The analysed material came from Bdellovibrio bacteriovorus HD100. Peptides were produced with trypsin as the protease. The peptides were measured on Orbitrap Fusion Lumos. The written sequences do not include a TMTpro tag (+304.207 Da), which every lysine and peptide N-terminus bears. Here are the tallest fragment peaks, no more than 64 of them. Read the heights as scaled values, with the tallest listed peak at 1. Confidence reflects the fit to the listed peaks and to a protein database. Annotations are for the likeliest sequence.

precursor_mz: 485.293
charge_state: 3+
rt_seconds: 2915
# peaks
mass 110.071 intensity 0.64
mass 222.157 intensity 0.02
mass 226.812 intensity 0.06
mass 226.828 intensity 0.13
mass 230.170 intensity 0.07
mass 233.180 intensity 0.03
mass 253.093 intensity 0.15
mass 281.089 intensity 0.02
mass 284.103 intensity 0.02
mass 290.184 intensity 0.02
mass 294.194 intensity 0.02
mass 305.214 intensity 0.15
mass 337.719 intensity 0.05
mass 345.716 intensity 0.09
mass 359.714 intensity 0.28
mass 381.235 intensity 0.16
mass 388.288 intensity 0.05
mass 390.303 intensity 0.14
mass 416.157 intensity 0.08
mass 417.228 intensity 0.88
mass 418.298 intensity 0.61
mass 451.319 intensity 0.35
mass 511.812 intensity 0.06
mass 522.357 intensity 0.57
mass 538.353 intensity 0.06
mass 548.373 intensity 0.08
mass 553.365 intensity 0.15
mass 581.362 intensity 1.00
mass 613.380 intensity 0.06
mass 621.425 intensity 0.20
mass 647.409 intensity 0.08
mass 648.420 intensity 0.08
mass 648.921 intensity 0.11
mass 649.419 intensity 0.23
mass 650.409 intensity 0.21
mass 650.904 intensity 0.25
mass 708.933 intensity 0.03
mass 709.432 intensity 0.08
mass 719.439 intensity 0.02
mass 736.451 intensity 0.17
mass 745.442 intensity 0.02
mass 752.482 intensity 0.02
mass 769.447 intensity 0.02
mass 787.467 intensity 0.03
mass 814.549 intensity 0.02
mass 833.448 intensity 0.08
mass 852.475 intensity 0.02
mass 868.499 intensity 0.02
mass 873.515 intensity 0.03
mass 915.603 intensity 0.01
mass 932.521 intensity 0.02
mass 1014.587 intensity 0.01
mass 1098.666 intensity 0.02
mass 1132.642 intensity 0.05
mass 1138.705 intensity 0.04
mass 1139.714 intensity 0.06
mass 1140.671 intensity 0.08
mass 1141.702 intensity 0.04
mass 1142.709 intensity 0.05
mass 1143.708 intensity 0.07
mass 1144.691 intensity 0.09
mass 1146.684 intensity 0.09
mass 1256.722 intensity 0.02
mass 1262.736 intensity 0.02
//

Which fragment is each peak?
y(1) +K at 451.32 | y(2) +A at 522.36 | y(3) +V at 621.43 | y(4) +D at 736.45 | y(5) +H at 873.52 | b(1) +L at 418.30 | b(2) +Y at 581.36 | b(3)^2 +H at 359.71 | b(4) +D at 833.45 | b(4)^2 at 417.23 | b(5) +V at 932.52 | a(1) at 390.30 | a(2) at 553.37 | int. HD at 253.09 | int. YHD at 416.16 | immonium H at 110.07 | intact tag at 305.21

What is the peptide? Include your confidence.
LYHDVAK (99%)

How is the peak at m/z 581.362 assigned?
m/z 581.362 corresponds to b(2), i.e. the first 2 residues (LY), charge 1+.

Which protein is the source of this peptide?
Pmm protein (pmm, Q6MRQ8), residues 286 to 292.

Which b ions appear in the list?
b1, b2, b3, b4 and b5.